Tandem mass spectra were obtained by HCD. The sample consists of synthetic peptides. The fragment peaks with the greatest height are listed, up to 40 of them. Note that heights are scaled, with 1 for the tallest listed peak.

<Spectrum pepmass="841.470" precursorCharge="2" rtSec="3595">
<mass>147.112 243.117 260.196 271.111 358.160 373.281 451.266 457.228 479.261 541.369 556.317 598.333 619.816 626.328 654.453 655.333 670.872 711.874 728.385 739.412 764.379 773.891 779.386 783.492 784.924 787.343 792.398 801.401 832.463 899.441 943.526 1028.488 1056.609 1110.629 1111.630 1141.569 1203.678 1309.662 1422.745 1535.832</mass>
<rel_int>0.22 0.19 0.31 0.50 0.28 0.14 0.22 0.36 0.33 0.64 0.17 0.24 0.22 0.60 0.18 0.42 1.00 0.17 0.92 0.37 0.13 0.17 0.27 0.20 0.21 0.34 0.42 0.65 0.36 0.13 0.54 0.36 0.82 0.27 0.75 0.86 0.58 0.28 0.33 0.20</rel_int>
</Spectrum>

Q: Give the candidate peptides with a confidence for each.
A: LLDHFIC[+57.0215]ELPALLK (confidence 99%)

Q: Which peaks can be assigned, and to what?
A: 147.112 (y1) | 260.196 (y2) | 373.281 (y3) | 451.266 (a4) | 479.261 (b4) | 541.369 (y5) | 598.333 (a5) | 619.816 (b10^2) | 626.328 (b5) | 654.453 (y6) | 655.333 (b11^2) | 670.872 (y11^2) | 711.874 (b12^2) | 728.385 (y12^2) | 739.412 (b6) | 783.492 (y7) | 784.924 (y13^2) | 832.463 (parent-H2O^2) | 899.441 (b7) | 943.526 (y8) | 1028.488 (b8) | 1056.609 (y9) | 1141.569 (b9) | 1203.678 (y10) | 1309.662 (b11) | 1422.745 (b12) | 1535.832 (b13)

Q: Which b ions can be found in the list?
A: b4, b5, b6, b7, b8, b9, b10, b11, b12 and b13.

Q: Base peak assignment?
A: m/z 670.872: y11^2, the last 11 residues (HFICELPALLK), charge 2+.

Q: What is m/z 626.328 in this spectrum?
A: Assignment for m/z 626.328: b5, i.e. the first 5 residues (LLDHF), charge 1+.